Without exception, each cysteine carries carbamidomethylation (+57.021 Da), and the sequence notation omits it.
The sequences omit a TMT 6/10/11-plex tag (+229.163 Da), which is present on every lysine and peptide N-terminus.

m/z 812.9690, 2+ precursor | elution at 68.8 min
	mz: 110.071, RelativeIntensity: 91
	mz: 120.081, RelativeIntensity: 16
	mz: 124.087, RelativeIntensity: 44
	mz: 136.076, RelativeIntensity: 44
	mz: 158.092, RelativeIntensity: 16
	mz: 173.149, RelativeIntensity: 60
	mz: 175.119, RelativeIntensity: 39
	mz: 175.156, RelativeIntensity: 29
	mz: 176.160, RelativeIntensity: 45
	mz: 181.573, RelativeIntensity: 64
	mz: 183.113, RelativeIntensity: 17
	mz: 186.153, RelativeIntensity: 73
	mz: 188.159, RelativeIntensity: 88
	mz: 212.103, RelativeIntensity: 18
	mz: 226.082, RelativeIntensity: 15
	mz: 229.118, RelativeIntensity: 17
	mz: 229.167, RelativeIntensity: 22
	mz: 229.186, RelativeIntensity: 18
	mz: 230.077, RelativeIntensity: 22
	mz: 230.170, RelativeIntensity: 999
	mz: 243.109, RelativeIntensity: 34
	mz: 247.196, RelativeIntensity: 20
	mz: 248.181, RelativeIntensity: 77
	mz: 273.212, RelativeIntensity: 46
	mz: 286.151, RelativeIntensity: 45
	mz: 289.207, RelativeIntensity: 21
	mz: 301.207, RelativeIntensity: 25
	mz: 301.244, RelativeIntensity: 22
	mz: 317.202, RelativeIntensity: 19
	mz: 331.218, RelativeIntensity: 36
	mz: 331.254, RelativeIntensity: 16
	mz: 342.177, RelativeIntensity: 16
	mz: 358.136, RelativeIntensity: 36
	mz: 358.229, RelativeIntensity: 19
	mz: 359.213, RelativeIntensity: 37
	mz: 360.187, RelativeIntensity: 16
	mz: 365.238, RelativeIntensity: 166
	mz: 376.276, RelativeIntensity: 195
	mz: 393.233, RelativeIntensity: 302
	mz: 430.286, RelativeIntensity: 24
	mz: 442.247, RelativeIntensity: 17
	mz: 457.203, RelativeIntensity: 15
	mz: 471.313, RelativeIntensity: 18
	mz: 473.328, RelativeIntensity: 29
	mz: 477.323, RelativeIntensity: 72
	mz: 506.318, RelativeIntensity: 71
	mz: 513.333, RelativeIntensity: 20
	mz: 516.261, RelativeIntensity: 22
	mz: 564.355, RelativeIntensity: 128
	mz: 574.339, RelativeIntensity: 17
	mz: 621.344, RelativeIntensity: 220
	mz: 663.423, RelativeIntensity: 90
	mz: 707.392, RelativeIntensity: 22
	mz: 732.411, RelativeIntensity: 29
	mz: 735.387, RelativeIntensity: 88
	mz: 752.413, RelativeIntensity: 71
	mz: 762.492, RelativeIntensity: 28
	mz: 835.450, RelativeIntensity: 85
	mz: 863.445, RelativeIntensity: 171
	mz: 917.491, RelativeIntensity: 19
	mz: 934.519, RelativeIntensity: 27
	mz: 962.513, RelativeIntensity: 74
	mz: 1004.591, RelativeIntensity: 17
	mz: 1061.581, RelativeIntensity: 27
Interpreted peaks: 136.076 is immonium Y, 230.170 is cleaved tag, 342.177 is internal-NQV, 358.136 is internal-DNQ, 365.238 is a1, 376.276 is y1, 393.233 is b1, 457.203 is internal-DNQV, 477.323 is y2, 506.318 is b2, 564.355 is y3, 621.344 is b3, 663.423 is y4, 707.392 is a4, 735.387 is b4, 762.492 is y5, 835.450 is a5, 863.445 is b5, 934.519 is a6, 962.513 is b6, 1004.591 is y7, 1061.581 is b7
Best match: YIDNQVVSTK 99%
Modified residues: only the fixed ones
Elemental formula: C67[13C]8H123N15[15N]2O22
Precursor error: -0.2 ppm
Share of listed intensity explained: 67%
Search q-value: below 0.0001
From protein: CUE domain-containing protein 2 (Cuedc2, Q9CXX9)
Protein positions: 244-253
Measured neutral mass: 1623.923 Da
Order taken from the database: none

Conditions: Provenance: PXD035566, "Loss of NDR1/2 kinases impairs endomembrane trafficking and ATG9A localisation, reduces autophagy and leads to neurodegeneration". Sample: Mus musculus. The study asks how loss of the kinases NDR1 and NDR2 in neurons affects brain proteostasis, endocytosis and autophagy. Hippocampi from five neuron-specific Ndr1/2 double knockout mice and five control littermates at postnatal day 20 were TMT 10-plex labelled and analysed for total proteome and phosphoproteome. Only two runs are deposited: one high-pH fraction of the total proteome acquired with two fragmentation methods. Protein cleavage by trypsin. The spectra come from Orbitrap Eclipse, and fragmentation was by HCD.